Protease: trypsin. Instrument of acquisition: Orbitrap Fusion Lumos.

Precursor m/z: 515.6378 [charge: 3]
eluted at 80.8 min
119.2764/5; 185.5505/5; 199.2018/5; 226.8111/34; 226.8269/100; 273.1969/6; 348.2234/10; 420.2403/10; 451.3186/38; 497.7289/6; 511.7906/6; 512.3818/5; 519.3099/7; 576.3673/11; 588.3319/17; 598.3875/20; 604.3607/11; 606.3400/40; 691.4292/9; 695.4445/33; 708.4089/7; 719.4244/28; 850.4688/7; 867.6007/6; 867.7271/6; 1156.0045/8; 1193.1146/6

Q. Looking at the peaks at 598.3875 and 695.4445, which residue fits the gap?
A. Difference 97.0570, in line with proline (P) (residue mass 97.0528).

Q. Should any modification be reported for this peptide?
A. Yes. What should be reported: a TMTpro tag on the N-terminus and a TMTpro tag on K8.

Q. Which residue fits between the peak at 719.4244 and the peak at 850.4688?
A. Difference 131.0444, in line with methionine (M) (residue mass 131.0405).

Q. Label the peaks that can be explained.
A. 451.3186 = y1 | 598.3875 = y2 | 695.4445 = y3 | 348.2234 = y3 2+ | 420.2403 = b1 | 519.3099 = b2 | 606.3400 = b3 | 719.4244 = b4 | 850.4688 = b5 | 588.3319 = b3-H2O | 691.4292 = a4

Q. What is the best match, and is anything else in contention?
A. (tmtpro)-DVSIMPFK(tmtpro) (confidence 99%)

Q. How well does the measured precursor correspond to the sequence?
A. With a calculated m/z of 515.6383, the error comes to -0.9 ppm.